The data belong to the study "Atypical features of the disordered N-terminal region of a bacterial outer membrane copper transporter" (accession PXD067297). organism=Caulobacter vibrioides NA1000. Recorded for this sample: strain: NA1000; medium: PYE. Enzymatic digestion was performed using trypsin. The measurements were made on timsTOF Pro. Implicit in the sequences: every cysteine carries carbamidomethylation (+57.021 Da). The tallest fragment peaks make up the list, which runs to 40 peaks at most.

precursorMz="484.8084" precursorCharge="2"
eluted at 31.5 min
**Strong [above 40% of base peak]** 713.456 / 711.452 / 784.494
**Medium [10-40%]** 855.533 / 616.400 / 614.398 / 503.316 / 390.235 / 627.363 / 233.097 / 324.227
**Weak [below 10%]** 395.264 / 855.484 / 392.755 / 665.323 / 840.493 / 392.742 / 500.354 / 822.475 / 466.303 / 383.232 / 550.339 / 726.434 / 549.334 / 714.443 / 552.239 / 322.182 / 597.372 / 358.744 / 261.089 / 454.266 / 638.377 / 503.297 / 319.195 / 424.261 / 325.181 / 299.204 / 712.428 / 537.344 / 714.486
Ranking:
* IAAPLIATAK (confident)
Modifications: none
Matched intensity: 52%
Cleavages seen: 7 of 9
Organism: Caulobacter vibrioides
Precursor neutral mass: 967.602 Da
Residues whose order the peaks leave open: T8-K10
Fragment annotation: y7 713.456; y8 784.494; y9 855.533; y6 616.400; y5 503.316; y4 390.235; PLI internal 324.227; APLI internal 395.264; y8++ 392.755; b5 466.303; y3 319.195